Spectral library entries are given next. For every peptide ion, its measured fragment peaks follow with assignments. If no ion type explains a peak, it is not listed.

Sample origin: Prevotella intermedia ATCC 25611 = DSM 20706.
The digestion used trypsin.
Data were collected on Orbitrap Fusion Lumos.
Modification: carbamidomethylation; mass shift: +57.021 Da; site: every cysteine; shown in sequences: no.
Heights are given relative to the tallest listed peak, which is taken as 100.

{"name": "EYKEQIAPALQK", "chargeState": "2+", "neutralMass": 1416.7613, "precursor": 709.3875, "masses": [101.071, 129.102, 130.086, 136.075, 147.113, 169.097, 240.134, 242.150, 257.161, 258.109, 258.145, 265.118, 275.103, 275.171, 282.181, 292.166, 293.113, 353.182, 353.218, 371.192, 388.256, 403.198, 410.240, 421.208, 442.230, 459.293, 499.288, 532.241, 539.320, 550.252, 554.823, 556.346, 563.335, 627.383, 644.867, 660.299, 678.310, 700.383, 700.884, 740.467, 773.384, 791.395, 844.421, 851.500, 862.431, 868.525, 979.557, 980.552, 997.568, 1012.510, 1030.520, 1125.660, 1143.606], "heights": [6, 100, 8, 5, 16, 9, 14, 7, 17, 4, 29, 23, 4, 21, 9, 7, 3, 4, 7, 4, 14, 6, 14, 6, 4, 5, 4, 21, 6, 13, 4, 78, 18, 45, 4, 8, 7, 12, 12, 19, 6, 5, 8, 17, 6, 15, 5, 6, 25, 4, 4, 5, 3], "assignment": ["immonium Q", "y1-H2O", "y1-NH3", "immonium Y", "y1", "internal AP", "internal APA", "internal QI", "y2-H2O", "internal EQ", "y2-NH3", "a2", "b2-H2O", "y2", "internal IAP", "internal YK", "b2", "internal EQI-H2O", "internal IAPA", "internal EQI", "y3", "b3-H2O", "internal QIAP", "b3", "internal EQIA", "y4", "y9^2", "b4-H2O", "y5-NH3", "b4", "y10-NH3^2", "y5", "y10^2", "y6", "y11^2", "b5-H2O", "b5", "parent-H2O^2", "parent-H2O^2 13C", "y7", "b6-H2O", "b6", "b7-H2O", "y8-NH3", "b7", "y8", "y9-H2O", "y9-H2O 13C", "y9", "b9-H2O", "b9", "y10", "b10"]}
Confidence: firm

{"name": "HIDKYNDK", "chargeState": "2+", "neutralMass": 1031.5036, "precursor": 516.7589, "masses": [84.080, 110.071, 129.102, 147.113, 223.155, 251.150, 262.140, 507.758, 782.366, 895.450], "heights": [15, 100, 57, 31, 59, 39, 17, 16, 35, 31], "assignment": ["immonium K-NH3", "immonium H", "y1-H2O", "y1", "a2", "b2", "y2", "parent-H2O^2", "y6", "y7"]}
Confidence: firm

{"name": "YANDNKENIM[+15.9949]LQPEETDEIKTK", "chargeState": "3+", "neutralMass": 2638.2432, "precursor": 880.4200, "masses": [129.102, 136.075, 199.107, 207.113, 227.102, 230.150, 233.131, 235.107, 248.160, 261.127, 346.124, 349.150, 356.145, 376.255, 389.185, 457.191, 464.177, 489.339, 531.748, 572.219, 595.302, 596.752, 605.266, 605.766, 618.382, 650.326, 701.263, 733.406, 834.457, 835.360, 932.373, 945.484, 949.402, 963.498, 1045.467, 1062.485, 1092.539, 1171.591, 1172.578, 1189.594, 1209.519, 1300.630, 1322.606, 1430.728], "heights": [17, 32, 5, 23, 7, 4, 6, 19, 11, 6, 5, 6, 9, 11, 4, 4, 4, 8, 8, 9, 18, 6, 6, 7, 7, 9, 15, 4, 8, 4, 4, 4, 12, 15, 4, 12, 8, 4, 4, 100, 7, 12, 4, 4], "assignment": ["y1-H2O", "immonium Y", "internal PE-CO", "a2", "internal PE", "y2-H2O", "internal IM[+15.9949]-CO", "b2", "y2", "internal IM[+15.9949]", "internal ETD", "b3", "internal PEE", "y3", "internal M[+15.9949]LQ", "internal PEET", "b4", "y4", "b9^2", "internal PEETD", "y10^2", "b10-NH3^2", "b10^2", "b10^2 13C", "y5", "y11-H2O^2", "internal PEETDE", "y6", "y7", "b7", "b8-NH3", "y8-H2O", "b8", "y8", "b9-NH3", "b9", "y9", "y10-H2O", "y10-NH3", "y10", "b10", "y11-NH3", "b11", "y12"]}
Confidence: firm

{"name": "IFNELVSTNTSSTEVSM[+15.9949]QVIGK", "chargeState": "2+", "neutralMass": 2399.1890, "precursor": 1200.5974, "masses": [120.080, 129.102, 204.134, 216.098, 226.082, 233.165, 243.134, 244.093, 261.160, 262.118, 317.218, 339.166, 357.177, 363.134, 375.203, 391.161, 416.287, 456.246, 462.202, 476.251, 487.219, 504.245, 544.346, 589.335, 600.302, 617.330, 627.383, 691.381, 699.371, 714.415, 716.398, 778.413, 813.482, 877.485, 1006.518, 1107.569, 1194.600, 1281.633, 1318.685, 1382.678, 1432.722, 1496.718, 1533.773, 1597.773, 1620.806, 1684.806, 1783.876, 1784.876], "heights": [14, 11, 35, 14, 13, 21, 12, 59, 18, 30, 35, 16, 66, 11, 34, 55, 15, 20, 19, 19, 35, 100, 16, 20, 8, 28, 11, 11, 9, 32, 11, 39, 12, 10, 9, 8, 15, 15, 9, 13, 9, 13, 8, 10, 30, 31, 8, 13], "assignment": ["immonium F", "y1-H2O", "y2", "internal TN", "internal NE-H2O", "a2", "internal EL", "internal NE", "b2", "internal FN", "y3", "internal NEL-H2O", "internal NEL", "internal SM[+15.9949]Q", "b3", "internal FNE", "y4", "internal NELV", "internal VSM[+15.9949]Q", "a4", "b4-NH3", "b4", "y5", "a5", "b5-NH3", "b5", "y6-CH4SO", "y6", "b6-NH3", "y7-CH4SO", "b6", "y7", "y8-CH4SO", "y8", "y9", "y10", "y11", "y12", "y13-CH4SO", "y13", "y14-CH4SO", "y14", "y15-CH4SO", "y15", "y16-CH4SO", "y16", "y17", "y17 13C"]}
Confidence: firm

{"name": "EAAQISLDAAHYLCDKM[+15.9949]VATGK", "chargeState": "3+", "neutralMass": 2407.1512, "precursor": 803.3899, "masses": [110.071, 129.102, 136.075, 147.112, 173.092, 183.076, 200.102, 201.086, 201.123, 204.134, 254.113, 271.139, 272.124, 305.181, 316.149, 376.219, 382.172, 387.186, 400.182, 475.287, 687.844, 719.844, 720.346, 750.416, 755.362, 758.881, 790.881, 816.395, 848.398, 904.937, 905.438, 916.452, 948.451, 948.953, 961.472, 972.994, 1004.992, 1025.473, 1060.511, 1074.560, 1138.557, 1237.619, 1301.619, 1374.677, 1438.675], "heights": [31, 38, 12, 16, 42, 30, 67, 53, 14, 21, 35, 49, 17, 35, 11, 31, 37, 10, 31, 13, 13, 19, 22, 12, 11, 13, 19, 12, 29, 15, 20, 55, 74, 100, 14, 28, 41, 12, 16, 20, 22, 19, 20, 12, 11], "assignment": ["immonium H", "y1-H2O", "immonium Y", "y1", "a2", "b2-H2O", "internal AQ", "b2", "internal IS", "y2", "b3-H2O", "internal AAQ", "b3", "y3", "internal SLD", "y4", "b4-H2O", "internal SLDA", "b4", "y5", "y12-CH4SO^2", "y12^2", "y12^2 13C", "y7", "y13^2", "y14-CH4SO^2", "y14^2", "y15-CH4SO^2", "y15^2", "y16^2", "y16^2 13C", "y17-CH4SO^2", "y17^2", "y17^2 13C", "y9-CH4SO", "y18-CH4SO^2", "y18^2", "y9", "y19-NH3^2", "y10-CH4SO", "y10", "y11-CH4SO", "y11", "y12-CH4SO", "y12"]}
Confidence: firm